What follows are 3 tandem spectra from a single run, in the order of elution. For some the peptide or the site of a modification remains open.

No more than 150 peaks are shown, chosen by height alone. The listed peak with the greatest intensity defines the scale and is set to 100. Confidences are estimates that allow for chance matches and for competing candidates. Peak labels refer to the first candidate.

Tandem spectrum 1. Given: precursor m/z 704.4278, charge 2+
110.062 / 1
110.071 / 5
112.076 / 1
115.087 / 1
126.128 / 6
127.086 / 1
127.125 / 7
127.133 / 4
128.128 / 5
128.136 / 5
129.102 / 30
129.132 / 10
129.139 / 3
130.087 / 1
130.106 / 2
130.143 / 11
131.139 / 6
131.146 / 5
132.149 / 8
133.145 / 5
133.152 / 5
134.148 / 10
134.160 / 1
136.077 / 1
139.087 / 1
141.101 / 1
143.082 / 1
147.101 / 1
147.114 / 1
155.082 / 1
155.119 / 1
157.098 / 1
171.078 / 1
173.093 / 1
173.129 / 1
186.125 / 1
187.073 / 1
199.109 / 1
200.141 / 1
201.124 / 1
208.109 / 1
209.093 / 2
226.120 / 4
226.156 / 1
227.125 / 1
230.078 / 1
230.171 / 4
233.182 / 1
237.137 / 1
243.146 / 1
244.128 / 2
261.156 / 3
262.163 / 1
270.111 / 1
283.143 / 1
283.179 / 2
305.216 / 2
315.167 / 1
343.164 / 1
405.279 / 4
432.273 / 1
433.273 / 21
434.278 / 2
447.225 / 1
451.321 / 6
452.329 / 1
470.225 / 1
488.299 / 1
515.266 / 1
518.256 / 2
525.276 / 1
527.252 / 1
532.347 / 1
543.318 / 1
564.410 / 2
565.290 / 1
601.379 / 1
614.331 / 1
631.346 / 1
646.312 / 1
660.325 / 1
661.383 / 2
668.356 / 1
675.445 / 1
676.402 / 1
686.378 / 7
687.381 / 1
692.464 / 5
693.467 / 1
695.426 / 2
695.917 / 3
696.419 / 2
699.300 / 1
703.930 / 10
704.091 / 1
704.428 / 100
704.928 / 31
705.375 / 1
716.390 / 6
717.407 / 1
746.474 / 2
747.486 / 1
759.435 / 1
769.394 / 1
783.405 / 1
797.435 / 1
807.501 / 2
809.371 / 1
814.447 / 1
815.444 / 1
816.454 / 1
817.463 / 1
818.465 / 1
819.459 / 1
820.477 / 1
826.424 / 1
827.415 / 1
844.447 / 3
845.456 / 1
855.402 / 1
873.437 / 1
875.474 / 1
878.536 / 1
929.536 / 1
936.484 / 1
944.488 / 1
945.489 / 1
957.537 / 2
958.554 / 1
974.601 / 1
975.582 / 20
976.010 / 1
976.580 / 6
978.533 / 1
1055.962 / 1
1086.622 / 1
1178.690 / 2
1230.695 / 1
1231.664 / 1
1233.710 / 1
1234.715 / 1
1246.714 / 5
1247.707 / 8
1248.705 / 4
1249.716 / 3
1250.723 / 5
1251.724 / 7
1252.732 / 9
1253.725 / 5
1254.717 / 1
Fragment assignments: 451.321 y1 | 564.410 y2 | 692.464 y3 | 807.501 y4 | 878.536 y5 | 975.582 y6 | 488.299 y6++ | 433.273 b1 | 601.379 b3 | 716.390 b4 | 844.447 b5 | 957.537 b6 | 675.445 y3-NH3 | 958.554 y6-NH3 | 826.424 b5-H2O | 827.415 b5-NH3 | 405.279 a1 | 816.454 a5 | 929.536 a6 | 695.426 precursor-H2O++ | 695.917 precursor-NH3++ | 704.428 precursor++ | 525.276 internal-PADQL | 305.216 intact tag | 126.128 reporter | 127.125 reporter | 127.133 reporter | 128.128 reporter | 128.136 reporter | 129.132 reporter | 129.139 reporter | 130.143 reporter | 131.139 reporter | 131.146 reporter | 132.149 reporter | 133.145 reporter | 133.152 reporter | 134.148 reporter | 134.160 reporter | 434.278 b1 M+1 | 452.329 y1 M+1 | 693.467 y3 M+1 | 696.419 precursor-NH3++ M+1 | 704.928 precursor++ M+1 | 817.463 a5 M+1 | 818.465 a5 M+2 | 845.456 b5 M+1 | 976.580 y6 M+1
Sequence: (tmtpro)-QPADQLK(tmtpro) - 99%
Calculated monoisotopic mass: 1406.8379 Da; Explained intensity: 63%; Residues the ladder does not order: none

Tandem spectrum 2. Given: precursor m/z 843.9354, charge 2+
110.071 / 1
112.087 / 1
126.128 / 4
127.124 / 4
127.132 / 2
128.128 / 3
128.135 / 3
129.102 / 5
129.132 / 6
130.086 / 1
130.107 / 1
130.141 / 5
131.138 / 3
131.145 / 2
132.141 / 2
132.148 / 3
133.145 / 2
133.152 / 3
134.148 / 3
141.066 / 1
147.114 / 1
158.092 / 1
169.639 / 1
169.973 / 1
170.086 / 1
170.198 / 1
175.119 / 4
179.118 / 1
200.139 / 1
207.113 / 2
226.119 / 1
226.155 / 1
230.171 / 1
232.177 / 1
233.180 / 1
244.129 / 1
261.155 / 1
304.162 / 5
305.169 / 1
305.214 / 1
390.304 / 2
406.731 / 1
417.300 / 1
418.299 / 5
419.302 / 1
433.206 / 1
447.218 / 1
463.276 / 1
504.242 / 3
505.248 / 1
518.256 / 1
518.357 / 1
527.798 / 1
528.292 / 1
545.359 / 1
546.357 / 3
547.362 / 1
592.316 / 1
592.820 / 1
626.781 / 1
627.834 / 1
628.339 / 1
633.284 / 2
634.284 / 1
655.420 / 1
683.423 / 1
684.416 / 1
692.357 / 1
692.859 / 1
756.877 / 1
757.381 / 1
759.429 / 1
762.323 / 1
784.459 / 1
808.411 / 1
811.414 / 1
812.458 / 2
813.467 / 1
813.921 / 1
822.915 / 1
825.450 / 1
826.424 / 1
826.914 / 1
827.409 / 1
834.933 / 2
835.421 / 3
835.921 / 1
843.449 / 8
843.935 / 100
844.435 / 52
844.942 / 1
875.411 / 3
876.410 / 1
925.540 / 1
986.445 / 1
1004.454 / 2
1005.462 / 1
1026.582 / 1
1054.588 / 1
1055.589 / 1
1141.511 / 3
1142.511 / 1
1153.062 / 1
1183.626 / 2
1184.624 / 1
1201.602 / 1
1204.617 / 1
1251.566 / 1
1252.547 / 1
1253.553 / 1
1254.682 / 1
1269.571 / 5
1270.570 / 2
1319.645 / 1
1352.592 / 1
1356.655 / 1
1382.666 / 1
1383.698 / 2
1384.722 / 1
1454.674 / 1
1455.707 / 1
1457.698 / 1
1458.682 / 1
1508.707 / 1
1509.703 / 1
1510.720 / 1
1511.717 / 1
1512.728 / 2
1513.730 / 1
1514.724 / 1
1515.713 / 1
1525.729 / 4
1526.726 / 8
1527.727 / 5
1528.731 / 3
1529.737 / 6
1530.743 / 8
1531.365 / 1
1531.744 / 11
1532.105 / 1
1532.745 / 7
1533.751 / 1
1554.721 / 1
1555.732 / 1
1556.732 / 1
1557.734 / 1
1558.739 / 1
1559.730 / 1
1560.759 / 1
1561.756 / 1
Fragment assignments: 175.119 y1 | 304.162 y2 | 433.206 y3 | 504.242 y4 | 633.284 y5 | 762.323 y6 | 875.411 y7 | 1004.454 y8 | 1141.511 y9 | 1269.571 y10 | 418.299 b1 | 546.357 b2 | 683.423 b3 | 812.458 b4 | 925.540 b5 | 463.276 b5++ | 1054.588 b6 | 527.798 b6++ | 1183.626 b7 | 592.316 b7++ | 1254.682 b8 | 627.834 b8++ | 1383.698 b9 | 692.357 b9++ | 756.877 b10++ | 158.092 y1-NH3 | 986.445 y8-H2O | 1251.566 y10-H2O | 1252.547 y10-NH3 | 626.781 y10-NH3++ | 390.304 a1 | 518.357 a2 | 655.420 a3 | 784.459 a4 | 1026.582 a6 | 834.933 precursor-H2O++ | 835.421 precursor-NH3++ | 843.935 precursor++ | 110.071 Imm-H | 112.087 Imm-R-NH3 | 305.214 intact tag | 126.128 reporter | 127.124 reporter | 127.132 reporter | 128.128 reporter | 128.135 reporter | 129.132 reporter | 130.141 reporter | 131.138 reporter | 131.145 reporter | 132.141 reporter | 132.148 reporter | 133.145 reporter | 133.152 reporter | 134.148 reporter | 305.169 y2 M+1 | 419.302 b1 M+1 | 505.248 y4 M+1 | 528.292 b6++ M+1 | 547.362 b2 M+1 | 592.820 b7++ M+1 | 628.339 b8++ M+1 | 634.284 y5 M+1 | 684.416 b3 M+1 | 692.859 b9++ M+1 | 757.381 b10++ M+1 | 813.467 b4 M+1 | 835.921 precursor-NH3++ M+1 | 844.435 precursor++ M+1 | 844.942 precursor++ M+2 | 876.410 y7 M+1 | 1005.462 y8 M+1 | 1055.589 b6 M+1 | 1142.511 y9 M+1 | 1184.624 b7 M+1 | 1253.553 y10-NH3 M+1 | 1270.570 y10 M+1 | 1384.722 b9 M+1
Sequence: (tmtpro)-LQHELEEAEER - 50%; else (tmtpro)-IQHELEEAEER - 50%
Mass alone cannot separate the I and L versions.

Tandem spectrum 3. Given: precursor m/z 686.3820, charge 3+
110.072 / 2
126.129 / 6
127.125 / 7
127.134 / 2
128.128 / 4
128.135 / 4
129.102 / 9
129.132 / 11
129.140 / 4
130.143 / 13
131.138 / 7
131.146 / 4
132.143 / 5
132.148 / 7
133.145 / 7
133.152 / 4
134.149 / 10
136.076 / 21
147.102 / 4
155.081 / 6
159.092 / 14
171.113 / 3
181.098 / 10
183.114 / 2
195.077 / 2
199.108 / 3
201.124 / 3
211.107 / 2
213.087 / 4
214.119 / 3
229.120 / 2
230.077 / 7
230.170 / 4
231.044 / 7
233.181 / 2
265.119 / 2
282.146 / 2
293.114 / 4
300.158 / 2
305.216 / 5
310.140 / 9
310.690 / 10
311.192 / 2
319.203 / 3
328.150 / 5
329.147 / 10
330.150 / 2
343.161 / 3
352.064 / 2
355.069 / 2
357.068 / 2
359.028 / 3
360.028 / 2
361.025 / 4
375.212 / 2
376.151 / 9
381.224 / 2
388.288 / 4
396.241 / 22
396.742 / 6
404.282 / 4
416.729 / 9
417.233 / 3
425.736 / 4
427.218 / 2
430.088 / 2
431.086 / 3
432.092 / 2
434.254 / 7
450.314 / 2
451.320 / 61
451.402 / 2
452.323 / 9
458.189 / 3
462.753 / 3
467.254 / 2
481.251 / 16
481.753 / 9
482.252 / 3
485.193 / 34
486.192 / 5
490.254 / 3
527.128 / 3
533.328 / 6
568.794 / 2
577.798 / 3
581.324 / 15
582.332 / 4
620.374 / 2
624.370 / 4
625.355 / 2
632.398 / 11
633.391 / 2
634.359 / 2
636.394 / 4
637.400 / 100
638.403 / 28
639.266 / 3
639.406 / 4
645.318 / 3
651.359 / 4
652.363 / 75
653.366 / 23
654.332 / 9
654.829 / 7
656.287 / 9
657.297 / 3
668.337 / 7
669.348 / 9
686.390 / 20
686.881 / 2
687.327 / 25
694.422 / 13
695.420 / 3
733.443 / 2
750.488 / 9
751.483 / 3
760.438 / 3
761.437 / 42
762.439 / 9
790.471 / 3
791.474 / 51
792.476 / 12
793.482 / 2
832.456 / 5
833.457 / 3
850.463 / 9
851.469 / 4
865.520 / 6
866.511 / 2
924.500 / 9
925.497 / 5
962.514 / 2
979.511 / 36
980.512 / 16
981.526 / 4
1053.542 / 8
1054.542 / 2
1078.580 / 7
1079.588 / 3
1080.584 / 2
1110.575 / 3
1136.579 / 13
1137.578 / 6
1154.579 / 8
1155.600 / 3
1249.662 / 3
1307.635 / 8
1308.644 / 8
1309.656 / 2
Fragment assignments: 451.320 y1 | 637.400 y2 | 319.203 y2++ | 750.488 y3 | 865.520 y4 | 434.254 b1 | 581.324 b2 | 652.363 b3 | 850.463 b5 | 979.511 b6 | 1078.580 b7 | 1307.635 b9 | 620.374 y2-NH3 | 310.690 y2-NH3++ | 733.443 y3-NH3 | 962.514 y5-NH3 | 634.359 b3-H2O | 832.456 b5-H2O | 624.370 a3 | 171.113 internal-PT-CO | 181.098 internal-PT-H2O | 199.108 internal-PT | 201.124 internal-EV-CO | 211.107 internal-EV-H2O | 214.119 internal-VN | 229.120 internal-EV | 230.077 internal-ND | 310.140 internal-PTE-H2O | 328.150 internal-PTE | 329.147 internal-VND | 343.161 internal-EVN | 427.218 internal-PTEV | 458.189 internal-EVND | 656.287 internal-PTEVND | 159.092 Imm-W | 305.216 intact tag | 126.129 reporter | 127.125 reporter | 127.134 reporter | 128.128 reporter | 128.135 reporter | 129.132 reporter | 129.140 reporter | 130.143 reporter | 131.138 reporter | 131.146 reporter | 132.143 reporter | 132.148 reporter | 133.145 reporter | 133.152 reporter | 134.149 reporter | 311.192 y2-NH3++ M+1 | 330.150 internal-VND M+1 | 452.323 y1 M+1 | 582.332 b2 M+1 | 638.403 y2 M+1 | 639.406 y2 M+2 | 653.366 b3 M+1 | 657.297 internal-PTEVND M+1 | 751.483 y3 M+1 | 833.457 b5-H2O M+1 | 851.469 b5 M+1 | 866.511 y4 M+1 | 980.512 b6 M+1 | 981.526 b6 M+2 | 1079.588 b7 M+1 | 1080.584 b7 M+2 | 1308.644 b9 M+1 | 1309.656 b9 M+2
Sequence: (tmtpro)-EFAPTEVNDIWK(tmtpro) - 99%
Calculated monoisotopic mass: 2056.1126 Da; Explained intensity: 54%; Residues the ladder does not order: P4-T5

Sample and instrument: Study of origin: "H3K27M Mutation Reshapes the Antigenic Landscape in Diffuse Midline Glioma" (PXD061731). Origin (species): Homo sapiens. Experimental condition: strain: BT245; material: cells; genotype: H3K27M mutant (parental); health: diffuse midline glioma, H3K27-altered; treatment: untreated; medium: tumour stem medium; extract: HLA class I immunoprecipitation (W6/32). The digest was prepared with trypsin. Fragment spectra were generated by HCD and measured on Orbitrap Exploris 480.